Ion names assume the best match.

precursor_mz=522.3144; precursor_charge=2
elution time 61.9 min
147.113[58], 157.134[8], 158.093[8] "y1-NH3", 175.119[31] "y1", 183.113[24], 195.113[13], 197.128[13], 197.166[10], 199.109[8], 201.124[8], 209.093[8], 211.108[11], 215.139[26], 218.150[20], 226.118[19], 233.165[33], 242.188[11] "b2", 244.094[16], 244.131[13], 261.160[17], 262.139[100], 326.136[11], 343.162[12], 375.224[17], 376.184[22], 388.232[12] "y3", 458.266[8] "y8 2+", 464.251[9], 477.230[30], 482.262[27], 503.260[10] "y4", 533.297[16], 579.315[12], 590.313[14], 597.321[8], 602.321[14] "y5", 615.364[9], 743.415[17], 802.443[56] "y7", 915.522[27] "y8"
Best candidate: KLSLVDVNR (99%)
Modified residues: none
Monoisotopic mass: 1042.6135 Da
Precursor mass error: +0.7 ppm
Matched intensity: 23%
Cleavages seen: 6 of 8
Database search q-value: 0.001
Organism: Rattus norvegicus
Stretches of unproven order: S3-L4, V7-N8

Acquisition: Biological source: Rattus norvegicus. Recorded for this sample: strain: Sprague-Dawley; material: liver; treatment: none (standard diet alone); dose: 0 mg/kg body weight; medium: standard diet; time: 12 weeks. The protease used was trypsin. Spectra were acquired by HCD fragmentation; the instrument was Q Exactive.